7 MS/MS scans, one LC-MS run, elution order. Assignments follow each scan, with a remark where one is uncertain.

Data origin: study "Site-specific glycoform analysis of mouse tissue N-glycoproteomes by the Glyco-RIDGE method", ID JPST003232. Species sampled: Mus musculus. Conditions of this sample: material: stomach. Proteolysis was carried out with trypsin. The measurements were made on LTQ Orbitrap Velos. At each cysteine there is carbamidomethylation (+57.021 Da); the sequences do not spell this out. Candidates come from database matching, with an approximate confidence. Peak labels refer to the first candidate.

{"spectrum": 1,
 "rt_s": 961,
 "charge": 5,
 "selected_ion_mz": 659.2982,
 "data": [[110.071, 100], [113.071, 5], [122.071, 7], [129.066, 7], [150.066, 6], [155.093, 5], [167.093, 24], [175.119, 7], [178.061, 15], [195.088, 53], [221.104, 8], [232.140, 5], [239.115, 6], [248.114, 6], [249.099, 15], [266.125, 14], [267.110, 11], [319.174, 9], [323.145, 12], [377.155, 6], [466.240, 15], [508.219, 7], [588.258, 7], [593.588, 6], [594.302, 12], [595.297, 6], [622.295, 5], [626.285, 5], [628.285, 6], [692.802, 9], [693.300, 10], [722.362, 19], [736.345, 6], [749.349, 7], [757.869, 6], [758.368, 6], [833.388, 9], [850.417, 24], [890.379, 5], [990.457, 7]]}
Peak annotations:
ion	m/z
H immonium	110.07
a2	167.09
y1	175.12
b2	195.09
y2	232.14
internal HE-CO	239.12
internal HE-H2O	249.10
internal HQ	266.13
internal HE	267.11
y3	319.17
b3	323.15
y4	466.24
b5	588.26
y5	594.30
b10++	628.29
b11++	692.80
b11++ 13C	693.30
y6	722.36
y7-NH3	833.39
y7	850.42
b14++	890.38
b8	990.46
Call: GHQHQHQHQHEHEQ[+0.9840]PESGHRQQQFSGR
Posterior probability: 0.30
Other contenders: GHQHQHQHQ[+0.9840]HEHEQPESGHRQQQFSGR (0.15); GHQHQHQHQHEHEQPESGHRQ[+0.9840]QQFSGR (0.15); GHQHQHQ[+0.9840]HQHEHEQPESGHRQQQFSGR (0.15)

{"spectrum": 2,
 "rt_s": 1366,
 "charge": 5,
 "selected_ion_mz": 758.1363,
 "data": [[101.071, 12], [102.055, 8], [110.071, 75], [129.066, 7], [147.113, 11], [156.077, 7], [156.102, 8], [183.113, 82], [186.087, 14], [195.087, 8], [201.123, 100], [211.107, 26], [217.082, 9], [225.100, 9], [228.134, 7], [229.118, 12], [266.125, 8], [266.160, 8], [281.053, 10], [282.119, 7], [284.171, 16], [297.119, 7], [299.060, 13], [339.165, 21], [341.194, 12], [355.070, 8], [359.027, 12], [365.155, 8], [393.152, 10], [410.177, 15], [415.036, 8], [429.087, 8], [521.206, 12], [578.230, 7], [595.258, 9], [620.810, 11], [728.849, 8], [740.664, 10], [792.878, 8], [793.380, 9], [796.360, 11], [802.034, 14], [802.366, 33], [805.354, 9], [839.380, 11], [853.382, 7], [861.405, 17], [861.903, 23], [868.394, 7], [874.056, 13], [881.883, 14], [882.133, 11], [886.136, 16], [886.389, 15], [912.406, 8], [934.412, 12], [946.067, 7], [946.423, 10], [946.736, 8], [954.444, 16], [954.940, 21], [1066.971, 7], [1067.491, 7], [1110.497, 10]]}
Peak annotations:
ion	m/z
Q immonium	101.07
a1	102.06
H immonium	110.07
y1	147.11
internal QG	186.09
internal GH	195.09
a2	201.12
b2-H2O	211.11
internal TD	217.08
internal SH	225.10
internal VQ	228.13
b2	229.12
internal HQ	266.13
y2-H2O	266.16
internal GSH	282.12
y2	284.17
b3-H2O	339.17
y3	341.19
internal QGSH	410.18
y11++	620.81
y13++	728.85
y19+++	740.66
y14++	793.38
y21+++	802.37
b8-H2O	805.35
y15-NH3++	853.38
y15++	861.90
y23+++	874.06
y24+++	912.41
b9-NH3	934.41
y25+++	946.07
y16-NH3++	946.42
y16++	954.94
y18++	1066.97
y10-NH3	1067.49
y19++	1110.50
Call: EVQGSHQGQTDSQGQSSHWHQ[+0.9840]TDRQGQSSQQGHK
Posterior probability: 0.35
Other contenders: EVQGSHQGQ[+0.9840]TDSQGQSSHWHQTDRQGQSSQQGHK (0.10); EVQGSHQGQTDSQ[+0.9840]GQSSHWHQTDRQGQSSQQGHK (0.10); EVQGSHQGQTDSQGQ[+0.9840]SSHWHQTDRQGQSSQQGHK (0.10)

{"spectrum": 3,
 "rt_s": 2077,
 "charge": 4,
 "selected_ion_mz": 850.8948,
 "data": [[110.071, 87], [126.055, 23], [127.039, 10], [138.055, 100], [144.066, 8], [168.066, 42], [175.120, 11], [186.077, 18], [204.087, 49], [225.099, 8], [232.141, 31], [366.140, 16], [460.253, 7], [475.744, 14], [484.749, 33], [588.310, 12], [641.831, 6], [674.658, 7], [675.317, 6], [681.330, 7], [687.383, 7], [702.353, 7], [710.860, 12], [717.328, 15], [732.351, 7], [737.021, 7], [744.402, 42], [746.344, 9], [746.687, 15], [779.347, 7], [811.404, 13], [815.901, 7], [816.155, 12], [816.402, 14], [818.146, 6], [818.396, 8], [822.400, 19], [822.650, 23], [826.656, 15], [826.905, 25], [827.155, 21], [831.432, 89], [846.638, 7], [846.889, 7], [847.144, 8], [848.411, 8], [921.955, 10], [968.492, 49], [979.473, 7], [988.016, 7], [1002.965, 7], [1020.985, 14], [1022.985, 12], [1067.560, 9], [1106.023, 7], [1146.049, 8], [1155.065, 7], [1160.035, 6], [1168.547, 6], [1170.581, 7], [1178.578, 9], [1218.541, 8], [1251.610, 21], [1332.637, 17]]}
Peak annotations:
ion	m/z
H immonium	110.07
y1	175.12
y18++	921.96
y19++	979.47
y20++	1022.99
y10	1067.56
b13	1218.54
Call: RGVSGSQASDSEGHSDFSEGQAVGAHRQSGAGQR isolated at M+1
Posterior probability: 0.60

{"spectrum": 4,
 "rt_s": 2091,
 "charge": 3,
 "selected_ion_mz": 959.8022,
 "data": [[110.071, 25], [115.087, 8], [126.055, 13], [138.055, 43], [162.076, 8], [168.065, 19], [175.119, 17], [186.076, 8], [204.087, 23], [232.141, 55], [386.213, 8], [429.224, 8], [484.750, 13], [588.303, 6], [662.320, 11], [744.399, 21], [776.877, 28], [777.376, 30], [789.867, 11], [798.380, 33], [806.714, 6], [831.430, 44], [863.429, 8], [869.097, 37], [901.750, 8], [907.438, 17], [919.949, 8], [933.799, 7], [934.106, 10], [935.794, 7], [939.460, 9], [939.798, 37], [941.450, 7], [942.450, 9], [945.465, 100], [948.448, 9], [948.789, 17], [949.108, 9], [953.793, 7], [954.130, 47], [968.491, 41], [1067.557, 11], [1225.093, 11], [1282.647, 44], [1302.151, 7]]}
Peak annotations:
ion	m/z
H immonium	110.07
y1	175.12
y2	232.14
y9++	484.75
y5	588.30
y7	744.40
y15-H2O++	777.38
b14-NH3++	789.87
b14++	798.38
y8	831.43
y18++	942.45
p-H2O+++	953.79
p-NH3+++	954.13
y9	968.49
y10	1067.56
y12	1282.65
Call: RDRPRQ[+0.9840]PSPSQSSDSQVHSGVQVEGR
Posterior probability: 0.65
Other contenders: RDRPRQPSPSQ[+0.9840]SSDSQVHSGVQVEGR (0.20)

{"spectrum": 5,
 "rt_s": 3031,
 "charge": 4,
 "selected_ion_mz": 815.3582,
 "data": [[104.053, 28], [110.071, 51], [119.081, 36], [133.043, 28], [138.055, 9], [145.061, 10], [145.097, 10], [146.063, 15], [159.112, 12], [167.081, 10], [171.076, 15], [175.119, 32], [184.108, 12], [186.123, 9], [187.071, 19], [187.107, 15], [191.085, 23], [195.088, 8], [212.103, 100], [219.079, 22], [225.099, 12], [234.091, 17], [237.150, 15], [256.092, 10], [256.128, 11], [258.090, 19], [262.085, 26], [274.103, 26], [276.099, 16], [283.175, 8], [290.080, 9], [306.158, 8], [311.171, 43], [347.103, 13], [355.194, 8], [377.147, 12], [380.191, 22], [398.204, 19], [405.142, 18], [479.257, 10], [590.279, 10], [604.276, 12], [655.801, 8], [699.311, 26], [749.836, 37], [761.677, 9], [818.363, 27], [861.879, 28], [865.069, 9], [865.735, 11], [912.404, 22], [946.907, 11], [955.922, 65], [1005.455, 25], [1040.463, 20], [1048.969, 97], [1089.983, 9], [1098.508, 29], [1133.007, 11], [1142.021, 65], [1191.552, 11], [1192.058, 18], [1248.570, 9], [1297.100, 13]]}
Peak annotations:
ion	m/z
M immonium	104.05
H immonium	110.07
C(cam) immonium	133.04
internal SG	145.06
internal VS-CO	159.11
y1	175.12
internal PN-CO	184.11
internal GE	187.07
internal VS	187.11
a2	191.09
internal PN	212.10
b2	219.08
internal SH	225.10
internal CT-CO	234.09
internal SGE-H2O	256.09
b3-H2O	258.09
internal CT	262.09
internal SGE	274.10
b3	276.10
internal EC	290.08
internal PNV	311.17
internal GEC	347.10
a4	377.15
internal PNVS	398.20
b4	405.14
y14++	590.28
y8	604.28
y15++	655.80
y16++	699.31
y17++	749.84
y25+++	761.68
y18++	818.36
y19++	861.88
y28+++	865.07
y20++	912.40
y21-H2O++	946.91
y21++	955.92
y22++	1005.46
y23++	1048.97
y24-NH3++	1089.98
y24++	1098.51
y25-H2O++	1133.01
y25++	1142.02
y26++	1191.55
y26++ 13C	1192.06
y27++	1248.57
y28++	1297.10
Call: MSGECTPNVSVSVSTSHTSMSGSSSR[+14.0157]GGGSGGGR
Posterior probability: 0.80

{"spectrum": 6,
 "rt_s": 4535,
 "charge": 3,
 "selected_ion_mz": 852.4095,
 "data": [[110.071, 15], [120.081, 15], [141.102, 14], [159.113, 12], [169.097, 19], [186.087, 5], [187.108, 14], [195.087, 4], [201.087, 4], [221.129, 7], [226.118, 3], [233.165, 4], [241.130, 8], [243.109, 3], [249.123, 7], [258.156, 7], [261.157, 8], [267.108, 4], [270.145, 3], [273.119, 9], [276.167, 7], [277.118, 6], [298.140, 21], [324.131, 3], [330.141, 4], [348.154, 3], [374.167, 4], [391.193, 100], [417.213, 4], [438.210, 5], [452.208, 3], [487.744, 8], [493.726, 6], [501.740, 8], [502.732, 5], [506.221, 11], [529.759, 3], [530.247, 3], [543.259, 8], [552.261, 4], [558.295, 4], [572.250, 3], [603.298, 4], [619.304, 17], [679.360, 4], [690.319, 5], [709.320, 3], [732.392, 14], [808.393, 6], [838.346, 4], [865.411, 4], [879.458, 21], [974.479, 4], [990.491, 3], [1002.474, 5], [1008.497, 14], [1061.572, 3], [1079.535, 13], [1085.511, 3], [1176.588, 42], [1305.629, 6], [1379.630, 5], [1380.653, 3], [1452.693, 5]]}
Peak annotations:
ion	m/z
H immonium	110.07
F immonium	120.08
a2	159.11
b2-H2O	169.10
internal GQ	186.09
b2	187.11
internal GH	195.09
internal AE	201.09
internal TF-CO	221.13
b3-H2O	226.12
internal GQG	243.11
internal TF	249.12
internal TR	258.16
internal HE	267.11
y2-NH3	273.12
internal FE	277.12
internal EPA	298.14
internal HEG	324.13
internal SGQG	330.14
internal AEF	348.15
y3-NH3	374.17
y3	391.19
b10++	501.74
y4	506.22
b11-H2O++	543.26
b11++	552.26
internal PAEFI	558.30
y5	619.30
b13++	690.32
y6	732.39
b8	808.39
b9	865.41
y7	879.46
a10	974.48
y8-H2O	990.49
b10	1002.47
y8	1008.50
y9	1079.54
b11-H2O	1085.51
y10	1176.59
y11	1305.63
b13	1379.63
y12	1452.69
Call: VSGQGLHEGHTFEPAEFIIDTRD
Posterior probability: 0.99
PTMs: none
Chemical formula: C112H167N31O38
Source protein: Filamin-A (Flna, Q8BTM8)
Protein positions: 2052-2074

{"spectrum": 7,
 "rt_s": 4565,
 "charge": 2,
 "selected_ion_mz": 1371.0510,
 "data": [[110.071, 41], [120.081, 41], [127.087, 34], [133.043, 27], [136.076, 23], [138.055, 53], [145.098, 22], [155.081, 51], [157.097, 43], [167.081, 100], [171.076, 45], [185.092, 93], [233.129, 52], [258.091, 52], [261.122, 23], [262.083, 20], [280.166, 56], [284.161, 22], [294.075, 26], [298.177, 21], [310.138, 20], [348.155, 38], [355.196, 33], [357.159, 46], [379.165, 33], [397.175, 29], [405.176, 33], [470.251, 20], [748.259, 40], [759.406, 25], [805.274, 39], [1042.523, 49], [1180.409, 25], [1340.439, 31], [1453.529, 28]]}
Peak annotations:
ion	m/z
H immonium	110.07
C(cam) immonium	133.04
Y immonium	136.08
internal PSL-H2O	280.17
y2	294.08
internal PSL	298.18
b3-H2O	310.14
internal PYS	348.16
internal PCV	357.16
b4-H2O	397.18
internal GPYS	405.18
y6	748.26
y7	805.27
y10	1180.41
y11	1340.44
y12	1453.53
Call: ETPSLGPYSPCVLCTCNGHSETCD
Posterior probability: 0.90
PTMs: only the fixed ones
Chemical formula: C110H169N31O43S4
Source protein: Laminin subunit gamma-1 (Lamc1, P02468)
Protein positions: 709-732